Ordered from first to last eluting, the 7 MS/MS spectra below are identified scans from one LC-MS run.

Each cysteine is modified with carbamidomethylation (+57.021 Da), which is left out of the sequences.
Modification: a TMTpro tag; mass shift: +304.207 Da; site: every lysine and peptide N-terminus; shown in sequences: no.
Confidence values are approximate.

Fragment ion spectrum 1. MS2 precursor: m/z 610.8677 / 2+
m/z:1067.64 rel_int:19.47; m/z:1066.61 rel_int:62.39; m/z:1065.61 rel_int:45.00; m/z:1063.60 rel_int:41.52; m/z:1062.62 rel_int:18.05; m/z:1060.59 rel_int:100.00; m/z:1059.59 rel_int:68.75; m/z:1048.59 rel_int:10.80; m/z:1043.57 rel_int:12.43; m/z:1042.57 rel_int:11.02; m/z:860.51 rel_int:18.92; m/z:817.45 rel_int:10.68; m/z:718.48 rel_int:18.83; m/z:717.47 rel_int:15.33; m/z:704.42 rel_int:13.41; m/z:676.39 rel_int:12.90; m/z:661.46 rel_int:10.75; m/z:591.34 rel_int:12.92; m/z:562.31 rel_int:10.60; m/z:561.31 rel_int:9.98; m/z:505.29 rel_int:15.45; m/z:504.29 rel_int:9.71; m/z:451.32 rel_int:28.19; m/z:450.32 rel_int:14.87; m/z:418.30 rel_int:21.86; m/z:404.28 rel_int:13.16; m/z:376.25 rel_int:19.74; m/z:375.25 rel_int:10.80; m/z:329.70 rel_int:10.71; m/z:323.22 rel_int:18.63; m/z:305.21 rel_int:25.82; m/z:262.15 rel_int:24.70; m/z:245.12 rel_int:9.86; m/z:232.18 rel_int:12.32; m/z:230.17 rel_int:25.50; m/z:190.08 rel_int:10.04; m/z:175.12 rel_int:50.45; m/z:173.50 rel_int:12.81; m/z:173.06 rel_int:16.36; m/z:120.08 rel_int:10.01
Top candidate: VNGTLAVSR (confidence 99%)
Fragment assignments: 175.12 (y(1)), 305.21 (cleaved tag), 262.15 (y(2)), 860.51 (b(6)), 404.28 (b(1)), 676.39 (b(4)), 817.45 (y(8)), 245.12 (y(2)-17)

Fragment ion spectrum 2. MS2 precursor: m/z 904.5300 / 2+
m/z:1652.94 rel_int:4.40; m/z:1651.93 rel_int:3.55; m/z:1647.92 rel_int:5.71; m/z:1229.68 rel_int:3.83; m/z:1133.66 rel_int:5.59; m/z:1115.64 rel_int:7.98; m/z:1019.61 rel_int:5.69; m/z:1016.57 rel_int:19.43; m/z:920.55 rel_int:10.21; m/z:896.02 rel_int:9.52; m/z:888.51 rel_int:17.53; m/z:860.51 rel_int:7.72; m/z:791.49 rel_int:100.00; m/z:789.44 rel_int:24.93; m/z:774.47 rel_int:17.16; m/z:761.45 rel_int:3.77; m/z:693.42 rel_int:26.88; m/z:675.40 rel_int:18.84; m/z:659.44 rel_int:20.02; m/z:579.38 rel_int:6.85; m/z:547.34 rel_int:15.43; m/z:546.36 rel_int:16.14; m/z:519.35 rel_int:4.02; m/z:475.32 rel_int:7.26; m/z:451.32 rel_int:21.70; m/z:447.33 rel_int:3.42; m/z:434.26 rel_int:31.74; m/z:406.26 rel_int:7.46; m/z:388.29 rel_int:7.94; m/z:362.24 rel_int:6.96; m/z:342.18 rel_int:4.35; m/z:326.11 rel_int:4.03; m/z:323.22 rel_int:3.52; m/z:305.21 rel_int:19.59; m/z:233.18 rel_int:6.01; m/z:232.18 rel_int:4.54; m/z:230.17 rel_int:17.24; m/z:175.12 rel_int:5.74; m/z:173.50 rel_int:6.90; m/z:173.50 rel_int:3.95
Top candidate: ELQNVQVNQK (confidence 99%)
Fragment assignments: 434.26 (b(1)), 693.42 (y(3)), 789.44 (b(4)), 451.32 (y(1)), 305.21 (cleaved tag), 1016.57 (b(6)), 675.40 (b(3)), 888.51 (b(5)), 547.34 (b(2)), 920.55 (y(5)), 896.02 (p-17^2), 1115.64 (b(7)), 860.51 (a(5)), 406.26 (a(1)), 579.38 (y(2)), 1019.61 (y(6)), 1133.66 (y(7)), 342.18 (internal QNV), 519.35 (a(2)), 1229.68 (b(8)), 761.45 (a(4))

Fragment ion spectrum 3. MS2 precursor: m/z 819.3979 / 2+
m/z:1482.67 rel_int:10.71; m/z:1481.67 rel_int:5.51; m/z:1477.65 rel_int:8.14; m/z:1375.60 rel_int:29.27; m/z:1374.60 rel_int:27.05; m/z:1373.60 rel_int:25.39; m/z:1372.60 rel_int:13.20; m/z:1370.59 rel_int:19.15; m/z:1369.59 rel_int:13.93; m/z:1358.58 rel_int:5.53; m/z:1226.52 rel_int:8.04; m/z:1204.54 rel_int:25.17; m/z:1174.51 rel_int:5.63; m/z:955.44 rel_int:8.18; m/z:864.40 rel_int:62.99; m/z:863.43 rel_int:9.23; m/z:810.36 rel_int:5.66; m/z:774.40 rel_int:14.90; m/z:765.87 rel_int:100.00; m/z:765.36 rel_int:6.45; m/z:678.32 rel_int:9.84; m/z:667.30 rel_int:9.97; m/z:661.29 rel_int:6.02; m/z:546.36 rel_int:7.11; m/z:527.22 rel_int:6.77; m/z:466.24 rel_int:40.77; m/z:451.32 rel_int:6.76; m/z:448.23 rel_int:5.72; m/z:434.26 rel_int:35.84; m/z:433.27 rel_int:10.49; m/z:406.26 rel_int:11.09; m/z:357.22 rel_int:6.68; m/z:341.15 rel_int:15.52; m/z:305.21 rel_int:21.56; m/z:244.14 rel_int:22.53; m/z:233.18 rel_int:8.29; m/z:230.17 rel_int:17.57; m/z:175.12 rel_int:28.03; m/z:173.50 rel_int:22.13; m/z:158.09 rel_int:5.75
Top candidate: EPQDWPDQYR (confidence 99%)
Fragment assignments: 864.40 (y(6)), 466.24 (y(3)), 434.26 (b(1)), 175.12 (y(1)), 1204.54 (y(9)), 305.21 (cleaved tag), 341.15 (internal PQD), 774.40 (b(4)), 406.26 (a(1)), 678.32 (y(5)), 527.22 (internal PQDW), 661.29 (y(5)-17), 158.09 (y(1)-17), 448.23 (y(3)-18)

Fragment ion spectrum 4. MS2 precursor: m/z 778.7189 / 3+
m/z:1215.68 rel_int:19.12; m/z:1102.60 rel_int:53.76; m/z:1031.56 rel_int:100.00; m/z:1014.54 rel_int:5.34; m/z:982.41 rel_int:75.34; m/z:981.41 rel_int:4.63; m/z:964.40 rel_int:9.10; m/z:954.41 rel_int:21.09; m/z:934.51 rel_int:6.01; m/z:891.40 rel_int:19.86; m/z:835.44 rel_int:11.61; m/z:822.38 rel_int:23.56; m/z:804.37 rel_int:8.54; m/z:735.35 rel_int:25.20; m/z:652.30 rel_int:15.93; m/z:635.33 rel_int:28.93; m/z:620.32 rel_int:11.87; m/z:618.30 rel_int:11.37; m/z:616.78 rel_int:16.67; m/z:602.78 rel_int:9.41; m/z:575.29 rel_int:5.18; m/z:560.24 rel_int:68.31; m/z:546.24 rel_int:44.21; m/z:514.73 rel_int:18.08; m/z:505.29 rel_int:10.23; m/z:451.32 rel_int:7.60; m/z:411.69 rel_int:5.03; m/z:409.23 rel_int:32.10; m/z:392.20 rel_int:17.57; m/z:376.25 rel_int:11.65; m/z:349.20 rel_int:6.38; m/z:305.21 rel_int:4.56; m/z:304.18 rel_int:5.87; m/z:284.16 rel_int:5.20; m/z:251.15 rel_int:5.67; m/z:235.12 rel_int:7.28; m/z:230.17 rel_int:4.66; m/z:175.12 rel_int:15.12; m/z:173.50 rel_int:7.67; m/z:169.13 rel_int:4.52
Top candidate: AEDDSCHLAPVSIPEPHR (confidence 99%)
Fragment assignments: 1031.56 (y(9)), 982.41 (b(6)), 560.24 (b(7)^2), 1102.60 (y(10)), 409.23 (y(3)), 635.33 (y(5)), 735.35 (b(4)), 822.38 (b(5)), 954.41 (a(6)), 1215.68 (y(11)), 392.20 (y(3)-17), 616.78 (b(8)^2), 652.30 (b(9)^2), 175.12 (y(1)), 620.32 (b(3)), 376.25 (b(1)), 835.44 (y(7)), 618.30 (y(5)-17), 505.29 (b(2)), 964.40 (b(6)-18), 804.37 (b(5)-18), 235.12 (internal PH), 934.51 (y(8)), 251.15 (internal HL), 1014.54 (y(9)-17), 284.16 (internal PVS), 305.21 (cleaved tag)

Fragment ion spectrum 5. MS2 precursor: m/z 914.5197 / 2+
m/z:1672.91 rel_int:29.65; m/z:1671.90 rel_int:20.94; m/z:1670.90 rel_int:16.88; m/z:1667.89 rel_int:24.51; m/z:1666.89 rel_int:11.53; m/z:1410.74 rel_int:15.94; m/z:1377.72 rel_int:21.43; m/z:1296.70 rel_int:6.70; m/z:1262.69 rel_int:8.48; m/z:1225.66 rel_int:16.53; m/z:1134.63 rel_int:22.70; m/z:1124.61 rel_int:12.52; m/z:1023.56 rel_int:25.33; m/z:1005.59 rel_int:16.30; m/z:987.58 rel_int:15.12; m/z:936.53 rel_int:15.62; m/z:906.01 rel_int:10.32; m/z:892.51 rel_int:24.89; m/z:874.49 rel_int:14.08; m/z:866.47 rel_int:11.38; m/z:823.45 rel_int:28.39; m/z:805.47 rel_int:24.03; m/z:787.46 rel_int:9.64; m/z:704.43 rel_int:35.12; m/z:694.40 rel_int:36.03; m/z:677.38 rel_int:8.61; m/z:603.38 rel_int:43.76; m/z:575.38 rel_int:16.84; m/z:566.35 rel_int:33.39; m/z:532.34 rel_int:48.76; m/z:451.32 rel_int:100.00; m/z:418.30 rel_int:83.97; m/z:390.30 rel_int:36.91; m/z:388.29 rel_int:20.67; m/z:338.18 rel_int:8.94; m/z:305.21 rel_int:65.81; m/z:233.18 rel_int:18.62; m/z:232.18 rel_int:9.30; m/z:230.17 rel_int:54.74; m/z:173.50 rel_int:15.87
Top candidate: LNATTSLEQDK (confidence 99%)
Fragment assignments: 451.32 (y(1)), 418.30 (b(1)), 305.21 (cleaved tag), 532.34 (b(2)), 603.38 (b(3)), 390.30 (a(1)), 694.40 (y(3)), 704.43 (b(4)), 566.35 (y(2)), 823.45 (y(4)), 1023.56 (y(6)), 892.51 (b(6)), 805.47 (b(5)), 1134.63 (b(8)), 1377.72 (b(10)), 575.38 (a(3)), 1225.66 (y(8)), 1005.59 (b(7)), 1410.74 (y(10)), 936.53 (y(5)), 987.58 (b(7)-18), 874.49 (b(6)-18), 1124.61 (y(7)), 906.01 (p-17^2), 787.46 (b(5)-18), 677.38 (y(3)-17), 1262.69 (b(9)), 1296.70 (y(9))

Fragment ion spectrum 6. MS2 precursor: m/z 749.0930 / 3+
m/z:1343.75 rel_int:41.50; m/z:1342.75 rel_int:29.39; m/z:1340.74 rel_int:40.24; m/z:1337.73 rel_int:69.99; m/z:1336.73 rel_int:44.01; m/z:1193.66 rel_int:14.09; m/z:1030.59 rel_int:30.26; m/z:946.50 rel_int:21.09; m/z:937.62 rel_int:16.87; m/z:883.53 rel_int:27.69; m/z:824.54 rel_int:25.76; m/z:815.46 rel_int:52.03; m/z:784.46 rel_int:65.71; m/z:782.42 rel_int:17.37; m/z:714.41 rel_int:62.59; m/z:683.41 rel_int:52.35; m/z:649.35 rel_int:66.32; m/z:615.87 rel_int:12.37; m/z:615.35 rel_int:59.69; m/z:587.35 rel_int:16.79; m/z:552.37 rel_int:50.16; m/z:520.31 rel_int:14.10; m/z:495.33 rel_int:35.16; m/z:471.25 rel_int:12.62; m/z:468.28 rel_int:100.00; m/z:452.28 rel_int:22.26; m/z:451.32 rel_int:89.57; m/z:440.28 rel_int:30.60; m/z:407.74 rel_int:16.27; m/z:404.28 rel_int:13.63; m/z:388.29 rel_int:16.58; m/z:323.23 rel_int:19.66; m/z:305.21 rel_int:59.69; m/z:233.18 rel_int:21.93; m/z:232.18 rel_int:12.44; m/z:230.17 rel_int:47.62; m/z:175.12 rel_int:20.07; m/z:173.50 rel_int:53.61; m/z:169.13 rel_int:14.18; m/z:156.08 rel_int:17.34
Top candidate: LHQEEETHLGILGPVIR (confidence 90%)
Fragment assignments: 305.21 (cleaved tag), 824.54 (y(8)), 175.12 (y(1)), 937.62 (y(9)), 471.25 (b(5)^2)

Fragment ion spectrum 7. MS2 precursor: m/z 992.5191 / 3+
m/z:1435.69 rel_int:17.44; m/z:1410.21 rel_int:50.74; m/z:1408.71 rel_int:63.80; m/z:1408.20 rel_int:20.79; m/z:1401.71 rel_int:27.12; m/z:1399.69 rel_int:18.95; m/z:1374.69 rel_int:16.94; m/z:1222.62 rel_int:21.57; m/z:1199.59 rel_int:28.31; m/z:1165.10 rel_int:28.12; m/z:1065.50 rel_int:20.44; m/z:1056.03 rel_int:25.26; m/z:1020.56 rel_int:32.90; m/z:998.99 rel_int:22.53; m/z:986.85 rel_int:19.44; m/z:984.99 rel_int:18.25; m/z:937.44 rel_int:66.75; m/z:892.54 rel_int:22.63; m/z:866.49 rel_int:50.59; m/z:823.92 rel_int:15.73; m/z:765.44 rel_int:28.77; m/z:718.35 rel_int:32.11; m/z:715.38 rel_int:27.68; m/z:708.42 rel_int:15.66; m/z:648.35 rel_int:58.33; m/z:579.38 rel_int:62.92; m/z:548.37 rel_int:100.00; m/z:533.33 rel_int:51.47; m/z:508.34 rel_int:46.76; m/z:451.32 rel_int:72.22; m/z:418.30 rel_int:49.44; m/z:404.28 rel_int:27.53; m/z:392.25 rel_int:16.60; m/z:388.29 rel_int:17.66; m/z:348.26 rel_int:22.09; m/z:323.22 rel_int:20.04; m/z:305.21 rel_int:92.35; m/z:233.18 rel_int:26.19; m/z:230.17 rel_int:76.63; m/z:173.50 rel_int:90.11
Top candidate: LDDSSDQVRDPITSYLTGEAGK (confidence 99%)
Fragment assignments: 305.21 (cleaved tag), 451.32 (y(1)), 937.44 (b(6)), 579.38 (y(3)), 648.35 (b(3)), 533.33 (b(2)), 866.49 (y(6)), 418.30 (b(1)), 508.34 (y(2)), 718.35 (b(10)^2), 765.44 (y(5)), 998.99 (b(15)^2), 1065.50 (b(7)), 986.85 (p-17^3), 1435.69 (b(10)), 708.42 (y(4))

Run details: Species of origin: Rattus norvegicus. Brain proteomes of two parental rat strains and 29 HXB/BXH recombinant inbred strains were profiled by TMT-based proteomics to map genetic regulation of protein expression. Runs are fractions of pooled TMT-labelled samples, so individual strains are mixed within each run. The digest was prepared with trypsin. How were the spectra acquired? On Orbitrap Fusion, using HCD.